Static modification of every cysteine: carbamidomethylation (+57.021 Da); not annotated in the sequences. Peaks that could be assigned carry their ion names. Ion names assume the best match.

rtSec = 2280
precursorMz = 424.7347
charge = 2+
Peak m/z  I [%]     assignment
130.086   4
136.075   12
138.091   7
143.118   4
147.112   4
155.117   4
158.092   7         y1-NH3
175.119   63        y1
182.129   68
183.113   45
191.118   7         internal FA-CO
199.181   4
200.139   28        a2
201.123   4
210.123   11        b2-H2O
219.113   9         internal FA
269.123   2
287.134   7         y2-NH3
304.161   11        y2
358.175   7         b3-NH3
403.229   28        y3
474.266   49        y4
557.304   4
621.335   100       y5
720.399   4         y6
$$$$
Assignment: QVFAVQ(+0.98)R
Confidence: 99%
Mods: deamidation on Q6
Theoretical neutral mass: 847.4552 Da
Mass error: -0.4 ppm
Explained intensity: 67%
From protein: Neutrophil elastase (ELANE, P08246)
Position in protein: 97-103
Neutral mass: 847.455 Da

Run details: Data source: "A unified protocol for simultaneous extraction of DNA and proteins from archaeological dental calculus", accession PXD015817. This sample is of Homo sapiens origin. Digestion of the proteins employed trypsin. Run on Q Exactive.